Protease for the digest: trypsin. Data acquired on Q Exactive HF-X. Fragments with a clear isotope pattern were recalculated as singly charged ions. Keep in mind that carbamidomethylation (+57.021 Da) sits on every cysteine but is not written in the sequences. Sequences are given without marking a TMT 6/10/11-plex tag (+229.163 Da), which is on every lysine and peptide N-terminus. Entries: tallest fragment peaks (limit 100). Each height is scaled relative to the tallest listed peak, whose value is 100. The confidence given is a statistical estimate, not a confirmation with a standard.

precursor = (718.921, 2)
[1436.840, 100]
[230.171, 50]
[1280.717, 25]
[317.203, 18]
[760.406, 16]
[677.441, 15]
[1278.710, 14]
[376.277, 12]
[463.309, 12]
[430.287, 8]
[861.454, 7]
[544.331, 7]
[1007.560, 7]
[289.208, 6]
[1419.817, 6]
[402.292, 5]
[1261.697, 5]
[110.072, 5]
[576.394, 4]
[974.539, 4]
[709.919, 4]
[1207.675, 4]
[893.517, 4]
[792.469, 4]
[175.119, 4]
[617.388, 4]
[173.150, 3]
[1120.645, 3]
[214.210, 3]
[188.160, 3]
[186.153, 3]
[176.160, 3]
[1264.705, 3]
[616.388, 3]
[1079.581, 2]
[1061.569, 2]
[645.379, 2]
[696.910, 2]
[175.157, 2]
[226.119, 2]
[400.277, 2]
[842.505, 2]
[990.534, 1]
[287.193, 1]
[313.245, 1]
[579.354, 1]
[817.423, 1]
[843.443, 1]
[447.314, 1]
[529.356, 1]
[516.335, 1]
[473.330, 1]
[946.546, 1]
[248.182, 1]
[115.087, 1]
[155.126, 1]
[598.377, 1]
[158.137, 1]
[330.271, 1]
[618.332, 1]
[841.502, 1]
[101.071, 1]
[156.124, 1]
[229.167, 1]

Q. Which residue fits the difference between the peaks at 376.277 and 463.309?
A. The separation is 87.032, consistent with serine (S) at residue mass 87.032.

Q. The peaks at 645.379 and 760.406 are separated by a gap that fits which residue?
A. Delta = 115.027; match: aspartate (D) (residue mass 115.027).

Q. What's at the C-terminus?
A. Lysine (K).

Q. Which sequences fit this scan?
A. SINTDTLSK
Match confidence: 99%
Alternatives: none

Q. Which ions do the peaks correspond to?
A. precursor = 1436.840, intact tag = 230.171, b1 = 317.203, b5 = 760.406, y4 = 677.441, y1 = 376.277, y2 = 463.309, b2 = 430.287, b6 = 861.454, b3 = 544.331, y7 = 1007.560, a1 = 289.208, a2 = 402.292, y3 = 576.394, b7 = 974.539, precursor-18^2+ = 709.919, y6 = 893.517, y5 = 792.469, a4 = 617.388, y8 = 1120.645, b8 = 1061.569, b4 = 645.379, y7-17 = 990.534, b6-18 = 843.443, a3 = 516.335, a7 = 946.546